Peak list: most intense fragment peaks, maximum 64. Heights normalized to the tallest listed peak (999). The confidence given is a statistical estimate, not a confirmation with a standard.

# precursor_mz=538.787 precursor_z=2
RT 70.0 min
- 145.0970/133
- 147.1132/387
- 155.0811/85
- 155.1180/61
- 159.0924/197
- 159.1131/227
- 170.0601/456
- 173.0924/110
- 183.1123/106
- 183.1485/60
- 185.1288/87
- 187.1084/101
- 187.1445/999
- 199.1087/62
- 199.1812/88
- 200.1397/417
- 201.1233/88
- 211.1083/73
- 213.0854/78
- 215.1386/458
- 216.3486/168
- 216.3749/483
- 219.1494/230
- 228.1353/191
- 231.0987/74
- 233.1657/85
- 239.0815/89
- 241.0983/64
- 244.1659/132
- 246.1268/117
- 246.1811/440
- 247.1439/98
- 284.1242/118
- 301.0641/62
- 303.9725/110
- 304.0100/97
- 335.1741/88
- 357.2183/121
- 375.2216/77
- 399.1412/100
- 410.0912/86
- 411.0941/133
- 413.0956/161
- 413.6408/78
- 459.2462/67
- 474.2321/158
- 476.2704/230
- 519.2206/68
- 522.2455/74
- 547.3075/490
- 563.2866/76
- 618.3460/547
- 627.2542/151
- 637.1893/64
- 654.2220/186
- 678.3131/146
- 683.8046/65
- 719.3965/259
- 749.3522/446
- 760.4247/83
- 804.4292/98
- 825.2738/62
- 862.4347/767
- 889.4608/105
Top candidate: TLLADVEGMK
Probability correct: 99%
Mods: none
Molecular formula: C46H81N11O16S
Theoretical neutral mass: 1075.5583 Da
Share of listed intensity explained: 29%
Bond coverage: 6 of 9
Observed mass: 1075.559 Da
Fragment assignments:
- 145.0970/133 <none>
- 147.1132/387 <y1>
- 155.0811/85 <none>
- 155.1180/61 <none>
- 159.0924/197 <none>
- 159.1131/227 <none>
- 170.0601/456 <none>
- 173.0924/110 <none>
- 183.1123/106 <none>
- 183.1485/60 <none>
- 185.1288/87 <none>
- 187.1084/101 <none>
- 187.1445/999 <a2>
- 199.1087/62 <none>
- 199.1812/88 <none>
- 200.1397/417 <none>
- 201.1233/88 <none>
- 211.1083/73 <none>
- 213.0854/78 <none>
- 215.1386/458 <b2>
- 216.3486/168 <none>
- 216.3749/483 <none>
- 219.1494/230 <none>
- 228.1353/191 <none>
- 231.0987/74 <none>
- 233.1657/85 <none>
- 239.0815/89 <none>
- 241.0983/64 <none>
- 244.1659/132 <none>
- 246.1268/117 <none>
- 246.1811/440 <none>
- 247.1439/98 <none>
- 284.1242/118 <none>
- 301.0641/62 <none>
- 303.9725/110 <none>
- 304.0100/97 <none>
- 335.1741/88 <y3>
- 357.2183/121 <none>
- 375.2216/77 <none>
- 399.1412/100 <none>
- 410.0912/86 <none>
- 411.0941/133 <none>
- 413.0956/161 <none>
- 413.6408/78 <none>
- 459.2462/67 <none>
- 474.2321/158 <none>
- 476.2704/230 <none>
- 519.2206/68 <none>
- 522.2455/74 <none>
- 547.3075/490 <none>
- 563.2866/76 <y5>
- 618.3460/547 <none>
- 627.2542/151 <none>
- 637.1893/64 <none>
- 654.2220/186 <none>
- 678.3131/146 <y6>
- 683.8046/65 <none>
- 719.3965/259 <none>
- 749.3522/446 <y7>
- 760.4247/83 <none>
- 804.4292/98 <none>
- 825.2738/62 <none>
- 862.4347/767 <y8>
- 889.4608/105 <none>

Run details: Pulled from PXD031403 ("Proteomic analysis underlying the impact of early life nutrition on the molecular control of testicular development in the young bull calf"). Sample from Bos taurus. Experimental condition: material: testes parenchyma. Digestion: trypsin. The peptide ions were fragmented by HCD; the mass spectrometer was Q Exactive.